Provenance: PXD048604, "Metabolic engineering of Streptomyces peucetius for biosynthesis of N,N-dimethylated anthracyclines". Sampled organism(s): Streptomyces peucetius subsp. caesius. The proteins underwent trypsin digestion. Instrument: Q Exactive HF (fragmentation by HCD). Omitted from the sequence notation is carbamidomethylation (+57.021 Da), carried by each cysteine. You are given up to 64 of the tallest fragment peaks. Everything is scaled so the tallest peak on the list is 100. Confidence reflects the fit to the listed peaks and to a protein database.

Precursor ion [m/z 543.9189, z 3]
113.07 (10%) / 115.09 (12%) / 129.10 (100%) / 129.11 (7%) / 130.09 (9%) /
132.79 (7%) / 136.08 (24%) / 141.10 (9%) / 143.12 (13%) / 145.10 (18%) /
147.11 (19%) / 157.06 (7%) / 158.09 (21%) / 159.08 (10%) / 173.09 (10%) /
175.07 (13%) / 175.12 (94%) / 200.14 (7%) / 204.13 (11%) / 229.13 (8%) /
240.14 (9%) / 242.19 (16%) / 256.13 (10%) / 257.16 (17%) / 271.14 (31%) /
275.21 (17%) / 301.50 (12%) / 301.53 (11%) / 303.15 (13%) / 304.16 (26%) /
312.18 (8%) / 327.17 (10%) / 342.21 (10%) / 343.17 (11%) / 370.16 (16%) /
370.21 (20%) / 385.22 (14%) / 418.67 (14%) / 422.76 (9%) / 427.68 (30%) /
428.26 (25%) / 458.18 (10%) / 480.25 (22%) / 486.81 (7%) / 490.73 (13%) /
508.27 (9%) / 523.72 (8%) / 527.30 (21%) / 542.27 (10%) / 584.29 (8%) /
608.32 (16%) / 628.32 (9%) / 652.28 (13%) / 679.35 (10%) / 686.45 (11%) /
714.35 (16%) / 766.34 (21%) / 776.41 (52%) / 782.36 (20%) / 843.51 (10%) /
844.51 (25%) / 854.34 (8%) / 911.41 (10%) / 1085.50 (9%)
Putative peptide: DSGDHRADPAQYAAR
Chance of being right: 99%
Modifications: none | Elemental formula: C66H100N24O25 | Precursor mass error: +3.5 ppm | Explained intensity: 31% | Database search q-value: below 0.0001
Peak assignments:
129.11: Imm-R
136.08: Imm-Y
158.09: y1-17
175.07: a2
175.12: y1
229.13: y2-17
370.16: b7^2+
418.67: b8-18^2+
427.68: b8^2+
608.32: y5
628.32: y11^2+
679.35: y6
714.35: y13^2+
776.41: y7
854.34: b8